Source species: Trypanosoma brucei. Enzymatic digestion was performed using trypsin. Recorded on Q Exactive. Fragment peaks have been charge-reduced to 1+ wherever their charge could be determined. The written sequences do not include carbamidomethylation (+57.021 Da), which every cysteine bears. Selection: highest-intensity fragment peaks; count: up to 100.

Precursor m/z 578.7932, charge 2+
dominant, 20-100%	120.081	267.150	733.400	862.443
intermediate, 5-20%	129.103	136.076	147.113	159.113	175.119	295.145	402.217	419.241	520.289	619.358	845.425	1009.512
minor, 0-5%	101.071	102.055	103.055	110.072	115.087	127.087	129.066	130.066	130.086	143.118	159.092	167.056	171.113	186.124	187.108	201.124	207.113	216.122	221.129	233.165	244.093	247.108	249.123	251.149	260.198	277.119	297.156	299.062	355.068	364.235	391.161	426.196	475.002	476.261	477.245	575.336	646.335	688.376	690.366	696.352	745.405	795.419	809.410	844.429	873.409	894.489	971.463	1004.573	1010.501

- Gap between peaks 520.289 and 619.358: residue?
  Between the peaks lies a gap of 99.069, matching valine (V), for which the residue mass is 99.068.

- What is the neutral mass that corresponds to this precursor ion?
  It comes to 1155.572 Da, via (m/z − 1.00728) × 2.

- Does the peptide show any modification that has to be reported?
  Modifications to report: none.

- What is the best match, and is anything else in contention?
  {"FFENVTPFR": "99%"}

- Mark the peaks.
  E immonium = 102.055, F immonium = 120.081, y1 = 175.119, internal-VT = 201.124, internal-EN = 244.093, internal-FE-CO = 249.123, a2 = 267.150, internal-FE = 277.119, b2 = 295.145, internal-FEN = 391.161, y3-NH3 = 402.217, y3 = 419.241, y4 = 520.289, y5 = 619.358, y6 = 733.400, y7-H2O = 844.429, y7 = 862.443, y8 = 1009.512

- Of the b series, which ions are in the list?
  b2.

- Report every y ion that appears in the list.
  y1, y3, y4, y5, y6, y7 and y8.